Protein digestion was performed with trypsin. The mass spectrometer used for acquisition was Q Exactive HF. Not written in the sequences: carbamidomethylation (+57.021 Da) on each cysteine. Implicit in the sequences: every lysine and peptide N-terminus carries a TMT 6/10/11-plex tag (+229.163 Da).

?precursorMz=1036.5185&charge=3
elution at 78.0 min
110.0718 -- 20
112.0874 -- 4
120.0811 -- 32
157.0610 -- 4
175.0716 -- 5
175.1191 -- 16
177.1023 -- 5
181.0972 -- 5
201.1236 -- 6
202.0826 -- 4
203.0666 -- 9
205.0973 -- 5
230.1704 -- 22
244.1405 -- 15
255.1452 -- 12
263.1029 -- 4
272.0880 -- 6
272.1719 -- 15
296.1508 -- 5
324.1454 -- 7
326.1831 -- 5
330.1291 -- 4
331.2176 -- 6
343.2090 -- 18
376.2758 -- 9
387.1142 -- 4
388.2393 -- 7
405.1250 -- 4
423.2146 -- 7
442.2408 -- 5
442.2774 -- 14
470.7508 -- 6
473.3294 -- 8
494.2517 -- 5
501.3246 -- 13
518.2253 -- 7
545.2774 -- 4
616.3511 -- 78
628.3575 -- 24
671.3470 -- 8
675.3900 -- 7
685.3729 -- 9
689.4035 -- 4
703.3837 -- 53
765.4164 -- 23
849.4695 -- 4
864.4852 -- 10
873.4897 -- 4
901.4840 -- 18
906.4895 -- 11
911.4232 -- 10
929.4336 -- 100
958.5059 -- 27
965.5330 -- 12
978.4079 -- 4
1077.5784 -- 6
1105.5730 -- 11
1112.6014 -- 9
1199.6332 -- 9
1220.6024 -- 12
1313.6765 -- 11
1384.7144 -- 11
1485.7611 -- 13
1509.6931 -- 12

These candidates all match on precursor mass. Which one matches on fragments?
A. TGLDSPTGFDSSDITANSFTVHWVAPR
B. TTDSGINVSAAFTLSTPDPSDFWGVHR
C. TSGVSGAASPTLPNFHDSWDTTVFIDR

Answer: A
Matching the b and y ions to the spectrum gives 23 for A, 2 for B and 2 for C.

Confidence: very strong, 99%
Peak annotations:
ion	m/z
imm H	110.0718
imm R-NH3	112.0874
imm F	120.0811
int SS-H2O	157.0610
int SS	175.0716
y1	175.1191
int GF-CO	177.1023
int TV	201.1236
int NS	202.0826
int DS	203.0666
int GF	205.0973
cleaved tag	230.1704
y2-NH3	255.1452
int FD	263.1029
y2	272.1719
int HW-CO	296.1508
int HW	324.1454
y3-NH3	326.1831
b1	331.2176
y3	343.2090
b2	388.2393
int DSSD	405.1250
int VHW	423.2146
y4	442.2774
a3	473.3294
int HWVA	494.2517
b3	501.3246
int PTGFD	518.2253
b4	616.3511
y5	628.3575
a5	675.3900
b5-H2O	685.3729
b5	703.3837
y6	765.4164
y7	864.4852
a7	873.4897
b7	901.4840
b8	958.5059
y8	965.5330
a9	1077.5784
b9	1105.5730
y9	1112.6014
y10	1199.6332
b10	1220.6024
y11	1313.6765
y12	1384.7144
y13	1485.7611
b13	1509.6931